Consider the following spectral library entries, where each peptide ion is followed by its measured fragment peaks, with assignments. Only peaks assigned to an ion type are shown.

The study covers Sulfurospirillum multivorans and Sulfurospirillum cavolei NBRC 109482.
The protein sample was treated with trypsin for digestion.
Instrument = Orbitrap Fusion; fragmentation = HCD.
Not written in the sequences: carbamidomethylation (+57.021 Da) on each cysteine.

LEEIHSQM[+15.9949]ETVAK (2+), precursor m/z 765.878
BEGIN PEAKS
110.071 : 15.0 imm(H)
129.102 : 23.9 y1-H2O
130.086 : 12.7 y1-NH3
147.113 : 30.8 y1
200.139 : 9.1 y2-H2O
215.139 : 26.1 a2
218.150 : 56.4 y2
243.134 : 57.6 b2
317.218 : 13.8 y3
372.177 : 80.6 b3
418.266 : 14.4 y4
457.266 : 10.0 a4
485.261 : 10.5 b4
491.752 : 16.2 y9-CH4SO^2
523.751 : 43.0 y9^2
580.293 : 19.1 y10^2
594.325 : 21.9 a5
598.767 : 19.1 b10-H2O^2
607.772 : 11.7 b10^2
612.815 : 7.7 y11-CH4SO^2
622.320 : 30.6 b5
635.810 : 11.1 y11-H2O^2
644.814 : 21.5 y11^2
709.351 : 9.0 b6
733.879 : 100.0 parent-CH4SO^2
756.873 : 22.0 parent-H2O^2
822.404 : 9.4 y7
837.412 : 9.6 b7
845.438 : 35.2 y8-CH4SO
909.436 : 58.6 y8
982.496 : 34.7 y9-CH4SO
1046.495 : 59.8 y9
1113.489 : 9.6 b9
1159.579 : 9.3 y10
1196.526 : 12.0 b10-H2O
1214.536 : 10.0 b10
1295.595 : 8.3 b11-H2O
1313.606 : 10.5 b11
1384.643 : 9.6 b12
END PEAKS
Reliability: 0.99

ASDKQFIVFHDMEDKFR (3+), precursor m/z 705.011
BEGIN PEAKS
110.071 : 51.1 imm(H)
120.081 : 30.4 imm(F)
159.076 : 12.0 b2
175.119 : 21.8 y1
244.129 : 26.1 internal DK
253.093 : 13.4 internal HD
261.160 : 11.3 internal FI
285.135 : 11.8 internal FH
389.219 : 12.1 internal QFI
402.199 : 11.9 b4
450.283 : 53.5 y3
512.247 : 15.1 b5-H2O
530.258 : 23.9 b5
539.243 : 75.0 y8^2
565.311 : 18.4 y4
612.778 : 50.3 y9^2
613.979 : 16.3 y14^3
644.821 : 15.5 b11^2
662.312 : 29.7 y10^2
677.327 : 28.1 b6
681.333 : 19.9 y16^3
694.354 : 17.6 y5
699.008 : 28.6 parent-H2O^3
718.854 : 26.1 y11^2
790.411 : 24.8 b7
792.389 : 58.3 y12^2
825.394 : 60.0 y6
847.413 : 15.3 y13-H2O^2
847.907 : 38.9 y13-NH3^2
856.418 : 38.4 y13^2
889.480 : 22.9 b8
920.465 : 14.0 y14^2
940.421 : 100.0 y7
977.979 : 15.3 y15^2
1036.548 : 20.1 b9
1077.480 : 53.7 y8
1224.549 : 33.6 y9
1323.617 : 17.3 y10
END PEAKS
Reliability: 0.99